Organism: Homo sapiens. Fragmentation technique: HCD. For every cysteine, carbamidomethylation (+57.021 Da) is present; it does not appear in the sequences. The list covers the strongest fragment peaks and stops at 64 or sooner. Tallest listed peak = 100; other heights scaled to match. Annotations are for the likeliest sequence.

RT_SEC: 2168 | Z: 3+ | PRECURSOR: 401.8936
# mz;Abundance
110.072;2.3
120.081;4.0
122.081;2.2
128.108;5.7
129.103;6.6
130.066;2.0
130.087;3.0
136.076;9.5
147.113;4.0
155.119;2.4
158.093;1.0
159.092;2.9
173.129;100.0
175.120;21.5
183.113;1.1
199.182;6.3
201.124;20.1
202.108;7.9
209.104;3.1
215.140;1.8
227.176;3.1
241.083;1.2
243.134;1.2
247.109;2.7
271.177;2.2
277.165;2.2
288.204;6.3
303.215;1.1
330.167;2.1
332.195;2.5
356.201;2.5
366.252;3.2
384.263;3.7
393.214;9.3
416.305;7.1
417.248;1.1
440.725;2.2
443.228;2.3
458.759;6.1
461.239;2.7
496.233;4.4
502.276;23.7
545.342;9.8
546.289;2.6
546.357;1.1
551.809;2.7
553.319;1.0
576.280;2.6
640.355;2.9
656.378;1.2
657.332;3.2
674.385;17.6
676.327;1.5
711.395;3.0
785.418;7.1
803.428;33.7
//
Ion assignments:
147.113 → y1 +K
303.215 → y2 +R
545.342 → y4 +EL
674.385 → y5 +E
803.428 → y6 +E
458.759 → y7(2+) +L
502.276 → y8(2+) +S
551.809 → y9(2+) +V
201.124 → b2 +TV
129.103 → y1-H2O
130.087 → y1-NH3
656.378 → y5-H2O
785.418 → y6-H2O
393.214 → y6-H2O(2+)
183.113 → b2-H2O
173.129 → a2
215.140 → internal-LE-CO
243.134 → internal-LE
330.167 → internal-SLE
Putative IDs:
1) TVSLEEELRK, 99%
Protein match: Protein Hook homolog 3 (HOOK3, Q86VS8)
Position in protein: 351-360
Precursor neutral mass: 1202.659 Da
Order taken from the database: E7-L8